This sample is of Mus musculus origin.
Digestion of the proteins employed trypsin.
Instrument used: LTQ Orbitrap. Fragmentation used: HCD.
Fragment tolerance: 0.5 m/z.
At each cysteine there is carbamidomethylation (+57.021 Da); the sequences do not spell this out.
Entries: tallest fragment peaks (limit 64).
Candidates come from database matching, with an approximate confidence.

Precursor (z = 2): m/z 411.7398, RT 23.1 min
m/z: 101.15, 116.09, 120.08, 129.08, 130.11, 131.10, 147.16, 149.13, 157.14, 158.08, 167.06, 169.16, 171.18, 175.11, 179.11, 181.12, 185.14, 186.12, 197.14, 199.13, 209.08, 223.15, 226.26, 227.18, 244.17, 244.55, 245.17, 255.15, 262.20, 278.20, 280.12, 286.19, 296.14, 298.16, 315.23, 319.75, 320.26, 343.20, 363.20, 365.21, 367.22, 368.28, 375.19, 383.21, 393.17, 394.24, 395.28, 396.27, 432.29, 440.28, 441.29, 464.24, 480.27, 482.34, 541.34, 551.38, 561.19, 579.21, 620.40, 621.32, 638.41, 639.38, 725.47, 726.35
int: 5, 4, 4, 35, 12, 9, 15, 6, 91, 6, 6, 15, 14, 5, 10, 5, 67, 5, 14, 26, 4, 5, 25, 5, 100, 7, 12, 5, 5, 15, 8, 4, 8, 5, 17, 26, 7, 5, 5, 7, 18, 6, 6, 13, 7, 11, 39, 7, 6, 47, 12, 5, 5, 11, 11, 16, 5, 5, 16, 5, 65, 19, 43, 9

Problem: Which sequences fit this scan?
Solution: PSPTPVPK - 0.99

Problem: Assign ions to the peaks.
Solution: y1-H2O at 129.08, y1 at 147.16, a2 at 157.14, b2-H2O at 167.06, b2 at 185.14, y2-H2O at 226.26, y2 at 244.17, y6++ at 319.75, y3 at 343.20, y7++ at 363.20, b4-H2O at 365.21, b4 at 383.21, y4 at 440.28, y4 isotope at 441.29, b5 at 480.27, y5 at 541.34, a6 at 551.38, y6-H2O at 620.40, y6 at 638.41, y6 isotope at 639.38, y7 at 725.47, y7 isotope at 726.35

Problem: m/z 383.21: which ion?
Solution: The ion b4 accounts for m/z 383.21: the first 4 residues (PSPT), charge 1+.

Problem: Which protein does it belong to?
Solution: Serine/arginine repetitive matrix protein 2 (Srrm2, Q8BTI8), residues 2534 to 2541.